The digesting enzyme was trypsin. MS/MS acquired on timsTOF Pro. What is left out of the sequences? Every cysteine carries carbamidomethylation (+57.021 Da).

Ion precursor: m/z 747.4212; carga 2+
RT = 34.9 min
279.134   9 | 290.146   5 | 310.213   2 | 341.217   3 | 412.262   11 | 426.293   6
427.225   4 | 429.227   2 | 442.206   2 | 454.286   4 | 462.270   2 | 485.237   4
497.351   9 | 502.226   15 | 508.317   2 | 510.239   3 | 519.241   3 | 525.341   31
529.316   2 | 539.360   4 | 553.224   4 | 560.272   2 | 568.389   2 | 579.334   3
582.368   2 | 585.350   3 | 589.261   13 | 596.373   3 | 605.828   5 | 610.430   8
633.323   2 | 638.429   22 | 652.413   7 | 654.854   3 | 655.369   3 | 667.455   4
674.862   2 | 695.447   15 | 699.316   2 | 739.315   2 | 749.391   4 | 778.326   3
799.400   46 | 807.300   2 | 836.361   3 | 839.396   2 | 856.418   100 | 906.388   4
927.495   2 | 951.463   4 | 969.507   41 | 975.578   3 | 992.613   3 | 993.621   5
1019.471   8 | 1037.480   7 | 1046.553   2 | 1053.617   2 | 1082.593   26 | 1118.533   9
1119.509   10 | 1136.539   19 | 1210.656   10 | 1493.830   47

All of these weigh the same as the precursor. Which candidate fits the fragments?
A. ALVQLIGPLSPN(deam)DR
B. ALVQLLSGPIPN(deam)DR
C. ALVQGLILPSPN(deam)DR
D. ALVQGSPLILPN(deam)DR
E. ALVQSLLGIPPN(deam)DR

Selected: A, ALVQLIGPLSPN(deam)DR. A count of matched b and y ions gives 15 for A, 12 for B, 12 for C, 8 for D and 8 for E.

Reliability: 0.98
Matched peaks: {"y2": 290.146, "y4": 502.226, "y5": 589.261, "y7": 799.400, "y8": 856.418, "y9": 969.507, "y10": 1082.593, "y11": 1210.656, "y11++": 605.828, "y12++": 655.369, "b4": 412.262, "b5": 525.341, "b6": 638.429, "b7": 695.447, "b10": 992.613, "y8-NH3": 839.396, "b5-NH3": 508.317, "b10-NH3": 975.578, "a5": 497.351, "a6": 610.430, "a7": 667.455}